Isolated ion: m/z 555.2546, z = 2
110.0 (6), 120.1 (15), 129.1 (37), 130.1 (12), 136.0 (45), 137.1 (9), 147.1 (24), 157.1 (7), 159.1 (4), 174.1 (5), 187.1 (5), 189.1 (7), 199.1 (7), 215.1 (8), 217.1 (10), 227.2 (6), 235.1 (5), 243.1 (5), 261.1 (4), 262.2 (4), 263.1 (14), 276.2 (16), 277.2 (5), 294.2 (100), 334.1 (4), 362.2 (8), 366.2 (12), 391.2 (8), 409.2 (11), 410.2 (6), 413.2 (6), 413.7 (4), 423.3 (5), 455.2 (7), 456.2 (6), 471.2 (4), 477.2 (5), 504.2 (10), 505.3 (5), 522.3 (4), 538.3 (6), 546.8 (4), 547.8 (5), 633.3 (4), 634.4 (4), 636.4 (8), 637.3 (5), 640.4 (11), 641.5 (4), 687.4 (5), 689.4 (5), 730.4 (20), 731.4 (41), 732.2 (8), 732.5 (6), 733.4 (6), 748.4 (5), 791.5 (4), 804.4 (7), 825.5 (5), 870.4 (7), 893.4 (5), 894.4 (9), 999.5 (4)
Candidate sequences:
  DTYPELDEK: confident
Theoretical neutral mass: 1108.4924 Da; Matched intensity: 33%; Backbone bonds with an ion: 7 of 8; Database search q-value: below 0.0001; Residues the ladder does not order: D1-T2
Matched peaks:
129.1	y1-18
136.0	imm(Y)
147.1	y1
189.1	a2
199.1	b2-18
217.1	b2
276.2	y2
362.2	b3-18
366.2	y6^2
391.2	y3
477.2	b4
504.2	y4
633.3	y5
730.4	y6
893.4	y7

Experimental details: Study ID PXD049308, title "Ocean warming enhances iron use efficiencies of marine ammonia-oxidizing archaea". organism=Nitrosopumilus maritimus SCM1. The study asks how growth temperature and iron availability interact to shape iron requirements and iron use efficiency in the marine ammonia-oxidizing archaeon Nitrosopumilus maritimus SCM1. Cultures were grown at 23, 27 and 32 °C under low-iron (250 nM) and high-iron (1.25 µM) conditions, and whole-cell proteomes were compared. Recorded for this sample: strain: SCM1; material: whole cells; medium: trace metal clean medium with 1 mM ammonia. Protease used: trypsin. Instrument | Orbitrap Fusion. Fragment masses are of low resolution, good to about 0.5 m/z.